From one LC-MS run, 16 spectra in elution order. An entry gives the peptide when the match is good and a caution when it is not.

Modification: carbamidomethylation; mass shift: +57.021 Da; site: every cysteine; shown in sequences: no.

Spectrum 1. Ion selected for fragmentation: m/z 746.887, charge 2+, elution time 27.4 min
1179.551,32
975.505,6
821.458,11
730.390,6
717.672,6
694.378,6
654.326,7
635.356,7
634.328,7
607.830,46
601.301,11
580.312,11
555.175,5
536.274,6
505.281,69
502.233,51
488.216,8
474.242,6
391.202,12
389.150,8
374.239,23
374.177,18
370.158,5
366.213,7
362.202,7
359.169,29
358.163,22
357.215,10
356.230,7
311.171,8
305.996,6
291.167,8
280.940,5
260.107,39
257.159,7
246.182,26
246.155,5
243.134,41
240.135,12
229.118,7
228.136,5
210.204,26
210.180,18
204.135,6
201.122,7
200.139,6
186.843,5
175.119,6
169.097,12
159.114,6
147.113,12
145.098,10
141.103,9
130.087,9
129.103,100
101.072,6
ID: no confident match
Neutral mass: 1491.759 Da

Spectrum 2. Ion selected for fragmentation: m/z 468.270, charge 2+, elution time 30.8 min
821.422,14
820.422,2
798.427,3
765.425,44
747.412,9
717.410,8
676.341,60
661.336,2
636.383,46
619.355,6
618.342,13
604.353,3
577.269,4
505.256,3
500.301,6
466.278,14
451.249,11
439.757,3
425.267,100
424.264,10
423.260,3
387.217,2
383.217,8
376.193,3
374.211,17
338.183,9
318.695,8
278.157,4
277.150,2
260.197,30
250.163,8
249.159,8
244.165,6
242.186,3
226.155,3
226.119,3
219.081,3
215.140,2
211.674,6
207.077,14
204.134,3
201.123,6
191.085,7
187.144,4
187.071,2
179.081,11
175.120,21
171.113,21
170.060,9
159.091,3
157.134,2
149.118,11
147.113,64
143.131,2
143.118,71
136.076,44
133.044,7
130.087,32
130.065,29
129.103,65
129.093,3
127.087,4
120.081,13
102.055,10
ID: GLEGLKYR
Reliability: 90%
Alternatives: none
Neutral mass: 934.525 Da
Order taken from the database: G4-L5
Peak annotations: imm. E (102.055), imm. Y (136.076), a2 (143.118), b2 (171.113), y1 (175.120), y5++ (318.695), y2 (338.183), y6-H2O++ (374.211), y6++ (383.217), y7++ (439.757), y3 (466.278), y5-NH3 (619.355), y5 (636.383), y6-H2O (747.412), y6 (765.425)

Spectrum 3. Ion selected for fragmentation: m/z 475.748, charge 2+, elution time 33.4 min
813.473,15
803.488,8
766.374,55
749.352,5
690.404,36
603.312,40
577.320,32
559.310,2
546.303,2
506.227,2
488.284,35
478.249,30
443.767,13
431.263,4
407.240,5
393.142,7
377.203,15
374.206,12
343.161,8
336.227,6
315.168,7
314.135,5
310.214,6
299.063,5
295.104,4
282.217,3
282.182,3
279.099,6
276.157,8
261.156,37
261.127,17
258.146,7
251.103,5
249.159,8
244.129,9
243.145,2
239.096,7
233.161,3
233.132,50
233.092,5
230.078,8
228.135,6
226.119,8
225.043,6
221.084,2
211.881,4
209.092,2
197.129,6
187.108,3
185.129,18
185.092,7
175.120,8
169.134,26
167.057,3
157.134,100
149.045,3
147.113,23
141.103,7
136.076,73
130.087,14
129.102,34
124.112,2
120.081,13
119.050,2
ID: ALYDGGINK
Reliability: 90%
Alternatives: none
Neutral mass: 949.481 Da
Order taken from the database: A1-L2, G6-I7
Peak annotations: y1-H2O (129.102), y1-NH3 (130.087), imm. Y (136.076), y1 (147.113), a2 (157.134), b2 (185.129), int IN (228.135), int DGG (230.078), y2-H2O (243.145), y2-NH3 (244.129), int YD-CO (251.103), y2 (261.156), int YD (279.099), int DGGI (343.161), int YDGG (393.142), y4 (431.263), y5 (488.284), y6 (603.312), y7-NH3 (749.352), y7 (766.374)
Likely also present: M(+15.99)LIVTTEK, 2+, precursor 475.76. Ions: b2 (261.127), y2 (276.157), y3 (377.203), y4 (478.249), y5 (577.320), y6 (690.404), y7 (803.488)

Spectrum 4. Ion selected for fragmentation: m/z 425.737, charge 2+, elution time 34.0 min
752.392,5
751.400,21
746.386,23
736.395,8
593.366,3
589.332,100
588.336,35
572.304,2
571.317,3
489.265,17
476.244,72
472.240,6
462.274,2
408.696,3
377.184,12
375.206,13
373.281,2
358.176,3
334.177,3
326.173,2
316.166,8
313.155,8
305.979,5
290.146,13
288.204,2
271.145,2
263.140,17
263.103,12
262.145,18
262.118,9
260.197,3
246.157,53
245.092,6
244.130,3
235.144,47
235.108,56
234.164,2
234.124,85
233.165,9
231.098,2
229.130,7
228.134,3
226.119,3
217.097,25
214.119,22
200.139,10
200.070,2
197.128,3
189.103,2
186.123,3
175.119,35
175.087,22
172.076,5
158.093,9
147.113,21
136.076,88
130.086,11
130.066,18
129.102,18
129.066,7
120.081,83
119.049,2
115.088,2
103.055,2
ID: VYVNIDK
Reliability: 98%
Alternatives: none
Neutral mass: 849.459 Da
Order taken from the database: N4-I5
Peak annotations: y1-H2O (129.102), y1-NH3 (130.086), imm. Y (136.076), y1 (147.113), int VN-CO (186.123), int NI-CO (200.139), int VN (214.119), int NI (228.134), a2 (235.144), y2-H2O (244.130), b2 (263.140), int YVN (377.184), y4-NH3 (472.240), y4 (489.265), b5-NH3 (572.304), y5 (588.336), b5 (589.332), y6 (751.400)

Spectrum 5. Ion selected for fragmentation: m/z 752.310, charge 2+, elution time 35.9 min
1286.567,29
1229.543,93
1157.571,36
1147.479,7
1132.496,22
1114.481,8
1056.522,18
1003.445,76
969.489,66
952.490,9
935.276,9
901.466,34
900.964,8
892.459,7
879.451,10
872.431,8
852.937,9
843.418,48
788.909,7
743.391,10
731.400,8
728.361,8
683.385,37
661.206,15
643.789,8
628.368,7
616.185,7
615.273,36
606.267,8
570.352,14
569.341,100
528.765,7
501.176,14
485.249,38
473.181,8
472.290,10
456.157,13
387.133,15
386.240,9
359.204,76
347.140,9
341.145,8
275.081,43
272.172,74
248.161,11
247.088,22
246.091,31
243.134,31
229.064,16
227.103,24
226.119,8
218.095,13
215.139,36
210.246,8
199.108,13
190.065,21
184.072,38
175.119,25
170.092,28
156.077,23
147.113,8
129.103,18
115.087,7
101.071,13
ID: unidentified
Neutral mass: 1502.605 Da

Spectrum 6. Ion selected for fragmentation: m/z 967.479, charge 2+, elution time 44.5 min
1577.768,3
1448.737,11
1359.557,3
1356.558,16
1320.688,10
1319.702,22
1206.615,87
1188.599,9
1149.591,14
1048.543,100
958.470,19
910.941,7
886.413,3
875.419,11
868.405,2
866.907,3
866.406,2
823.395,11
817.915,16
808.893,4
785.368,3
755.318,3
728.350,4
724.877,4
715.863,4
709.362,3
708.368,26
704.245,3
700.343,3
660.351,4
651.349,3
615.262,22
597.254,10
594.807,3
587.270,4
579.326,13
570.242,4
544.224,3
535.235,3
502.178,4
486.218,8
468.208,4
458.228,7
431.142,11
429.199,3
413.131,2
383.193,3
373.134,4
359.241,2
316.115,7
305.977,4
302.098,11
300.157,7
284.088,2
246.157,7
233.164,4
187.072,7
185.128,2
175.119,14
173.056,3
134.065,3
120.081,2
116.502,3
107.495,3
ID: no reliable match
Neutral mass: 1932.943 Da

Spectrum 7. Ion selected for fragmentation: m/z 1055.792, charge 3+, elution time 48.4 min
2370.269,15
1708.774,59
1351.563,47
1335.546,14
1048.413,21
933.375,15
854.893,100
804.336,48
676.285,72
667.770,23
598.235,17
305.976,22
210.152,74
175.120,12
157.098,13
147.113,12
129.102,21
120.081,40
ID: not identified
Neutral mass: 3164.354 Da

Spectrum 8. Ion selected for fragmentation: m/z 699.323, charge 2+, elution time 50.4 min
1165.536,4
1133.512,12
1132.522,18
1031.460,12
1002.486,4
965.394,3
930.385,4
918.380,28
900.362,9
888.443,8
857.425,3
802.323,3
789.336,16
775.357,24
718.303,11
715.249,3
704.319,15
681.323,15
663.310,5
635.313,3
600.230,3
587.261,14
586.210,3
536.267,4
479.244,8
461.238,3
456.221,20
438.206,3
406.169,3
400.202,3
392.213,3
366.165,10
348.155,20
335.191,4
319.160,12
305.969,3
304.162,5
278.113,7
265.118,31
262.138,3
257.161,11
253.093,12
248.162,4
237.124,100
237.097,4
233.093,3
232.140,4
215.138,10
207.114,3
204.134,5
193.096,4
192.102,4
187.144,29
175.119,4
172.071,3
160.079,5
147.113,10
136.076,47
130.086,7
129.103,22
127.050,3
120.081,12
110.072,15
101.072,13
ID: MTYNLAGVDEER
Reliability: 90%
Alternatives: none
Neutral mass: 1396.631 Da
Order taken from the database: M1-T2, G7-E10
Peak annotations: imm. Y (136.076), y1 (175.119), b2 (233.093), y2 (304.162), y6 (704.319), y7 (775.357), y8 (888.443), y9 (1002.486), y10 (1165.536)
Likely also present: TYTIEAMMHDGK, 2+, precursor 698.82. Ions: y1 (147.113), y2 (204.134), b2 (265.118), y3 (319.160), b3 (366.165), y4 (456.221), y5 (587.261), y6 (718.303), y7 (789.336), y8 (918.380), y9 (1031.460)

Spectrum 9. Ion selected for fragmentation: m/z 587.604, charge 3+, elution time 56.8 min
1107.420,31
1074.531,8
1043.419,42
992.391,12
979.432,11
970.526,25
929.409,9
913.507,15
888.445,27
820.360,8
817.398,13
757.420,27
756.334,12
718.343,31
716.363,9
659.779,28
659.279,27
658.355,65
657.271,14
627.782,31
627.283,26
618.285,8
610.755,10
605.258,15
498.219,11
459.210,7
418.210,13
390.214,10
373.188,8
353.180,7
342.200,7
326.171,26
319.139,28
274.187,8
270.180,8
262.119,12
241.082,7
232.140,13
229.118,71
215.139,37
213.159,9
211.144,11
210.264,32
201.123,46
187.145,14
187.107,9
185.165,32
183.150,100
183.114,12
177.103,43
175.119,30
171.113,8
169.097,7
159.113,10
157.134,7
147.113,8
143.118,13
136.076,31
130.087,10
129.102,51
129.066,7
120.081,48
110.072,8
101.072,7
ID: unidentified
Neutral mass: 1759.790 Da

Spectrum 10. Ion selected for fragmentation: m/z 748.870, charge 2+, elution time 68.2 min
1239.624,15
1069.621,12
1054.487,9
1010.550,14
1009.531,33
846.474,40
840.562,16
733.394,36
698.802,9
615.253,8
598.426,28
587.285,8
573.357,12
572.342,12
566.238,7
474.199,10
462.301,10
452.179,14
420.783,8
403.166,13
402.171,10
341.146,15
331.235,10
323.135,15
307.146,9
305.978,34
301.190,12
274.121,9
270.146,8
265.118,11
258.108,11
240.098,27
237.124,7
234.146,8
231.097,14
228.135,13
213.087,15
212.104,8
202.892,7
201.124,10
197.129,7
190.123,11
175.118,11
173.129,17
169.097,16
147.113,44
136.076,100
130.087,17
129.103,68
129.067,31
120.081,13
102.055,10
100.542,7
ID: EQTEYLCLEAIK
Reliability: 50%
Alternatives: EQTEYICLEAIK, 50%
I/L variants: identical fragment masses.
Neutral mass: 1495.725 Da
Peak annotations, taking the likeliest candidate: a1 (102.055), y1-H2O (129.103), y1-NH3 (130.087), imm. Y (136.076), y1 (147.113), int TE-H2O (213.087), int TE (231.097), b2-H2O (240.098), b2 (258.108), int LC (274.121), y3 (331.235), b3-H2O (341.146), int CLE (403.166), int CLEA (474.199), y5 (573.357), y6 (733.394), y7 (846.474), y8 (1009.531), y10 (1239.624)

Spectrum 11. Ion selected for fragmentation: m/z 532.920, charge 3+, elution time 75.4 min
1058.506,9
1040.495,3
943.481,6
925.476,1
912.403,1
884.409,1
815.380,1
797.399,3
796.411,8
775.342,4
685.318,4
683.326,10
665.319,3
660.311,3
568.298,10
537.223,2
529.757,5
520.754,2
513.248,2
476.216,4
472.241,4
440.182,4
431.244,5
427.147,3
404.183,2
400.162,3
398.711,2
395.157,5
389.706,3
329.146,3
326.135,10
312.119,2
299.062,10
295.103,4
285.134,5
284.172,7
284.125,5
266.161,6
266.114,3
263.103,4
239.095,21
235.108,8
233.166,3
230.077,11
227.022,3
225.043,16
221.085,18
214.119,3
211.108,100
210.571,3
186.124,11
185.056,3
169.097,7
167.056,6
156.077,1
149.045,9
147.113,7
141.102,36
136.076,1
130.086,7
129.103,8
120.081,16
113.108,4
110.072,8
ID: no confident match
Neutral mass: 1595.738 Da

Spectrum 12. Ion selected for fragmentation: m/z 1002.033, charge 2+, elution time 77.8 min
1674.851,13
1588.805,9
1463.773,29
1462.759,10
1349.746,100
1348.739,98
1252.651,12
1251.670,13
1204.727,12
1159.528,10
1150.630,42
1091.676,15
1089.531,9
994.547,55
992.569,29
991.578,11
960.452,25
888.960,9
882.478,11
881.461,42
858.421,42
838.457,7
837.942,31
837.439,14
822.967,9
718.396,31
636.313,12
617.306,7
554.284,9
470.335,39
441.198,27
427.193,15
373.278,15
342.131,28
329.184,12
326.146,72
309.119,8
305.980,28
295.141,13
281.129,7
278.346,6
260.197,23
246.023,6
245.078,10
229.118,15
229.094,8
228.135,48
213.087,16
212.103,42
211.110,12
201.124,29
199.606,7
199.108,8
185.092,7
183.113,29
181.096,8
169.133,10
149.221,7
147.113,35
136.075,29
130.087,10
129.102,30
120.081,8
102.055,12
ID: not identified
Neutral mass: 2002.051 Da

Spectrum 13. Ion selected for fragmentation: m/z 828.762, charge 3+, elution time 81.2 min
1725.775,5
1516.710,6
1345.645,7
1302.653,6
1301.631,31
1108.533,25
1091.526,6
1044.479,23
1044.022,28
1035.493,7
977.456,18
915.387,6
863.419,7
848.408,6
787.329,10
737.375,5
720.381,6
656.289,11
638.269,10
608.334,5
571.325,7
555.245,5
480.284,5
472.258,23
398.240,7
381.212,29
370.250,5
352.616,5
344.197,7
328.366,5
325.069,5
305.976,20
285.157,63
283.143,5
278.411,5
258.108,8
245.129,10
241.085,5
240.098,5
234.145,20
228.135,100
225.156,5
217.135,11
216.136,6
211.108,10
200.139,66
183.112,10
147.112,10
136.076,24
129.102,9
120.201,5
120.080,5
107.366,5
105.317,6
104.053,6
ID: NIGLPFVQVNTPNINTEEDKNK
Reliability: 90%
Alternatives: none
Neutral mass: 2483.264 Da
Order taken from the database: N1-I2, P5-V9, N10-T11, P12-I14, T16-N21
Peak annotations: imm. F (120.080), y1-H2O (129.102), y1 (147.112), a2 (200.139), b2-NH3 (211.108), int PF-CO (217.135), b2 (228.135), int PF (245.129), b3 (285.157), int PFV (344.197), b4-NH3 (381.212), b4 (398.240), int PFVQ (472.258), int PFVQV (571.325), y7 (863.419), y8 (977.456), y18++ (1044.022), y11 (1301.631), y13 (1516.710)

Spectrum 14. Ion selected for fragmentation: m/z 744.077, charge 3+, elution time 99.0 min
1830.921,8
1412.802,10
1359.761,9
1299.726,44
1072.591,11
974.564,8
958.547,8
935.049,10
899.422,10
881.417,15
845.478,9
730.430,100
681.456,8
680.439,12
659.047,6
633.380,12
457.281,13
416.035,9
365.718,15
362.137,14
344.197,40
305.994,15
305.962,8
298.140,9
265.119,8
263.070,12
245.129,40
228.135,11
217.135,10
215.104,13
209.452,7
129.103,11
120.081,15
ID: VDM(+15.99)PFVLIGGINLDNIDKLK
Reliability: 90%
Alternatives: none
Neutral mass: 2229.209 Da
Order taken from the database: V1-D2, P4-L7, G9-I11, D14-K20
Peak annotations: imm. F (120.081), y1-H2O (129.103), b2 (215.104), int IGG (228.135), b3-CH4SO (298.140), int PFV (344.197), b3 (362.137), int PFVL (457.281), y7 (845.478), y17++ (935.049), y8 (958.547), y9 (1072.591), y12 (1299.726), y13 (1412.802)

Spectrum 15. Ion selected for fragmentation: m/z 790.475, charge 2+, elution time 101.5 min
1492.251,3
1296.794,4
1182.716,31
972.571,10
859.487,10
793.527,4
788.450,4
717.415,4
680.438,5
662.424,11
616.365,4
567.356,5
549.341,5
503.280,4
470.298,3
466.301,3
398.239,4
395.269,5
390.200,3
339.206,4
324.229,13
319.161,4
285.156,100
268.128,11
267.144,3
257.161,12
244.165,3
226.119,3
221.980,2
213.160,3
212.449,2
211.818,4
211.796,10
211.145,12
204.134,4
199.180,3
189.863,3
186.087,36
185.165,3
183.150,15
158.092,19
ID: not identified
Neutral mass: 1578.935 Da

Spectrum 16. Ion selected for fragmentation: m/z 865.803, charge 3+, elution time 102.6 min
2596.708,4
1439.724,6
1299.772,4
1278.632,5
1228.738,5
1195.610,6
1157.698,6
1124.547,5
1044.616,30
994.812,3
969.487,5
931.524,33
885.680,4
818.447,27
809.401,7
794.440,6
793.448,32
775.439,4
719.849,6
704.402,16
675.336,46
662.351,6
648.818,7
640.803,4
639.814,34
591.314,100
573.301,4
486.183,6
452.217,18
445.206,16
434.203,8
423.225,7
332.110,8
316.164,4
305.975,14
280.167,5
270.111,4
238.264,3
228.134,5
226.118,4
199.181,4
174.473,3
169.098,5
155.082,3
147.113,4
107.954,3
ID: no confident match
Neutral mass: 2594.387 Da

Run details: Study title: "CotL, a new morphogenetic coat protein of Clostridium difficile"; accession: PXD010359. The sample was sourced from Clostridioides difficile 630. The sample: strain: 630; material: spores; extract: total spore proteins, urea 8 M. The protease here was trypsin. Acquisition: HCD on Q Exactive HF.